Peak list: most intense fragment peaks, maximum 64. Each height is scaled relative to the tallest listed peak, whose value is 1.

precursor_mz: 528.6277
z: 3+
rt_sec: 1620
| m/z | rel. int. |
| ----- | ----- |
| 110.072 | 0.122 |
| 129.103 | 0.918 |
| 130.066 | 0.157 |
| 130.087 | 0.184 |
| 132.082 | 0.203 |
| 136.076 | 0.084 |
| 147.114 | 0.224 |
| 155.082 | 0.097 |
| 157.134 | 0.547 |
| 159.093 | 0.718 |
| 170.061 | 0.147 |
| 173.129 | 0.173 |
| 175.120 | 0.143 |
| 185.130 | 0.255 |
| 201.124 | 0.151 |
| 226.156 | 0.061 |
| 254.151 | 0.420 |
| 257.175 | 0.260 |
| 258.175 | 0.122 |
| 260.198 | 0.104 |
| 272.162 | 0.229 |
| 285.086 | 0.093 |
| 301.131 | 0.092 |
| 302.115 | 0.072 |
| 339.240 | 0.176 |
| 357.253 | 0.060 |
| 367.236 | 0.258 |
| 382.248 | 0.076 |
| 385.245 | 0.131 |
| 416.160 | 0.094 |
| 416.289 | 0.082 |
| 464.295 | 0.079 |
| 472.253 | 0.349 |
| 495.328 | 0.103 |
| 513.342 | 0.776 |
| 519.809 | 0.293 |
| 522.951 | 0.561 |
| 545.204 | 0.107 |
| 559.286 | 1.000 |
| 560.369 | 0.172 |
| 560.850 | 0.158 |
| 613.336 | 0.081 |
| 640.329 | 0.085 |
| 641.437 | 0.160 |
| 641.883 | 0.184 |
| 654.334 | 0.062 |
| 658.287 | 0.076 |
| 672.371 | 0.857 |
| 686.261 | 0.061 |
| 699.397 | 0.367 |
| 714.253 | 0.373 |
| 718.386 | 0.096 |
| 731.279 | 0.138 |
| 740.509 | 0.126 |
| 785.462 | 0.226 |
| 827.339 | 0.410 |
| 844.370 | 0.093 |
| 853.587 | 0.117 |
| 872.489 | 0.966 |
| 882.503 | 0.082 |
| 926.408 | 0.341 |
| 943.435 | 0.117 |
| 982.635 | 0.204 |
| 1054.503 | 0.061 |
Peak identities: 110.07 [imm H] | 129.10 [y1-18] | 130.09 [y1-17] | 136.08 [imm Y] | 147.11 [y1] | 159.09 [imm W] | 254.15 [int. PGV] | 257.18 [y5^2+] | 260.20 [y2] | 302.12 [b2] | 367.24 [int. PGVL] | 382.25 [int. VKPG] | 416.16 [int. DYH] | 416.29 [y4] | 513.34 [y5] | 522.95 [parent-17^3+] | 545.20 [int. DYHE] | 641.44 [y6] | 641.88 [y11^2+] | 654.33 [b11-17^2+] | 699.40 [y12^2+] | 731.28 [b5] | 740.51 [y7] | 844.37 [b6] | 853.59 [y8] | 943.44 [b7] | 982.64 [y9] | 1054.50 [b8-17]
Peptide: WDYHEIVKPGVLK
Probability: 0.99
Modifications: none
Calculated monoisotopic mass: 1582.8508 Da
Error: +6.6 ppm
Explained intensity: 44%
Bonds covered: 10 of 12
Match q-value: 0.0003
From protein: Dissimilatory-type sulfite reductase subunit beta (dsrB, A0A4P6HUH6)
Location: 41-53
Specificity: one end was not made by the enzyme
Order taken from the database: Y3-H4, G10-V11

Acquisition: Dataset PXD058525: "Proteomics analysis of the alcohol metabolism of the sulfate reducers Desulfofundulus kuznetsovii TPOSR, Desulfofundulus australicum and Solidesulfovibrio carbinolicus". Conditions of this sample: material: cells; genotype: wild type; treatment: electron donor: methanol; dose: 20 mM; medium: sulfate basal medium with cobalt and vitamin B12; time: mid-exponential phase. The digesting enzyme was trypsin. Mass spectrometer: Orbitrap Exploris 480. Fragmentation method: HCD.